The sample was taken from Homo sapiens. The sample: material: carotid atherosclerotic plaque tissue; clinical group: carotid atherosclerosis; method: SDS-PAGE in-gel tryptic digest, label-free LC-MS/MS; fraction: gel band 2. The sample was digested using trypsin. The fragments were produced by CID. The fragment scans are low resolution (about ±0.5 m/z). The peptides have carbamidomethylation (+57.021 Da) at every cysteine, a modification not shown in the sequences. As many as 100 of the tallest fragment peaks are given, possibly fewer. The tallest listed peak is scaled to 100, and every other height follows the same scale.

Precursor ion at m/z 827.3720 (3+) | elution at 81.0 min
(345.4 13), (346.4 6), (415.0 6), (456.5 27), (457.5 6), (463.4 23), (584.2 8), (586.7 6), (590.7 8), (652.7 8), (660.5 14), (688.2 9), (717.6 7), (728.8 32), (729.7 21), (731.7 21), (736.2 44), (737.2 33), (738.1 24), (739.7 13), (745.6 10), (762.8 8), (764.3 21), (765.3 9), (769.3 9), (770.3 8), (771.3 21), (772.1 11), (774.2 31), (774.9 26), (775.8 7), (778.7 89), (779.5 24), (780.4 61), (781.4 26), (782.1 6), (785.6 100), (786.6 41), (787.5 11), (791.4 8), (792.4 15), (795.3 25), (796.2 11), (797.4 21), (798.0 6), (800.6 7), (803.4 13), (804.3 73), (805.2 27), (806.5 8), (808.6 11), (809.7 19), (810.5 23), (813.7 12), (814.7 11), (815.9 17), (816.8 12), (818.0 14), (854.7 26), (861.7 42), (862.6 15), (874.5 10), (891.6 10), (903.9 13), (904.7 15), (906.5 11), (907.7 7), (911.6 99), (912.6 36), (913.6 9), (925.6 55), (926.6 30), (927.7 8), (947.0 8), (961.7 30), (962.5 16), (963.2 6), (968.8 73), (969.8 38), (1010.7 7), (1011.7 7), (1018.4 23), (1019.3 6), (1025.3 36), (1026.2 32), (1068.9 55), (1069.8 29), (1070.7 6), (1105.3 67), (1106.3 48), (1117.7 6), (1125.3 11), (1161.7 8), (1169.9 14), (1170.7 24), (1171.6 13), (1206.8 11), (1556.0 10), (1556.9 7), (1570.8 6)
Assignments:
y3+	345.4
y8+	911.6
y8++	456.5
y10++	590.7
y12++	739.7
y13++	804.3
y14++	861.7
y16++	968.8
y17++	1025.3
y18++	1105.3
y19++	1169.9
y19+++	780.4
b8+	874.5
b12++	736.2
b13++	785.6
b18++	1068.9
b19++	1125.3
y7-NH3+	797.4
y8+ isotope	912.6
Peptide candidates: {"AAECLDVDECHR(me)VPPPCDLGR": 0.50, "AAECLDVDECHRVPPPCD(me)LGR": 0.20, "AAECLDVDE(me)CHRVPPPCDLGR": 0.10, "none of these": 0.20}
Neutral mass: 2479.094 Da